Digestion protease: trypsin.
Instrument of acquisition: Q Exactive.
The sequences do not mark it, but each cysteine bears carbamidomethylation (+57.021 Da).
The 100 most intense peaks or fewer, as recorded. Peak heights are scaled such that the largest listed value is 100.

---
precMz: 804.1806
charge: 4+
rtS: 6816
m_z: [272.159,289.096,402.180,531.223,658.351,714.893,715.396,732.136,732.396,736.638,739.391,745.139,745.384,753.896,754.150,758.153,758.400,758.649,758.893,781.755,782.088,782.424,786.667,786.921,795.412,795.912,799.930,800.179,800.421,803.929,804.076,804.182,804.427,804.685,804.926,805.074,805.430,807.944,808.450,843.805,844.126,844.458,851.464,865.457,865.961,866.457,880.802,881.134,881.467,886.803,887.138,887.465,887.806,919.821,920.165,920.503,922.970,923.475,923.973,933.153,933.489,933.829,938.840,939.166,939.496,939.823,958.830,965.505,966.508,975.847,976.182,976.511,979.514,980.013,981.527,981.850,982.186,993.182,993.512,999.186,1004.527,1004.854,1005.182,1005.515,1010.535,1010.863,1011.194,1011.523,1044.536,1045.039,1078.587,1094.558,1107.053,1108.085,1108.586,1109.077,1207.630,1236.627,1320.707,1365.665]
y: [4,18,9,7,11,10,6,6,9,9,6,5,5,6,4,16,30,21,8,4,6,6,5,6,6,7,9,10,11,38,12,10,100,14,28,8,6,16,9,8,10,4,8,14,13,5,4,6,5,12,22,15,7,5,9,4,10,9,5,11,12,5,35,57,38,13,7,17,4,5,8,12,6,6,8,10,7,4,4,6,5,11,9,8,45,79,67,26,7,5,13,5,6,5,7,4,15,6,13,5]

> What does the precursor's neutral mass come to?
Evaluating 4 × (m/z − 1.00728) gives 3212.693 Da.

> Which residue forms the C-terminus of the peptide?
Arginine (R).

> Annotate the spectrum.
y11++ at 658.351, y12++ at 714.893, y14++ at 807.944, y15++ at 865.457, y16++ at 922.970, y17++ at 979.514, y19++ at 1108.085, y20+++ at 781.755, y22+++ at 843.805, y24+++ at 919.821, y26+++ at 981.527, y27+++ at 1010.535, y27++++ at 758.153, b3 at 272.159, b15++ at 800.421, b25+++ at 886.803, b26+++ at 938.840, b25-H2O++ at 1320.707, prec-NH3++++ at 799.930, prec++++ at 804.182, y12++ isotope at 715.396, y27++++ isotope at 758.400, y27++++ 2nd isotope at 758.649, y27++++ 3rd isotope at 758.893, y20+++ isotope at 782.088, y20+++ 2nd isotope at 782.424, prec-NH3++++ isotope at 800.179, y14++ isotope at 808.450, y15++ isotope at 865.961, y15++ 2nd isotope at 866.457, b25+++ isotope at 887.138, b25+++ 2nd isotope at 887.465, b25+++ 3rd isotope at 887.806, y16++ isotope at 923.475, y16++ 2nd isotope at 923.973, b26+++ isotope at 939.166, b26+++ 2nd isotope at 939.496, b26+++ 3rd isotope at 939.823, y17++ isotope at 980.013, y27+++ isotope at 1010.863, y27+++ 2nd isotope at 1011.194, y27+++ 3rd isotope at 1011.523, y19++ isotope at 1108.586

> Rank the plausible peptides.
  ALSQGVESVKKEIDDSVLGQTGPYRRPQR: 0.99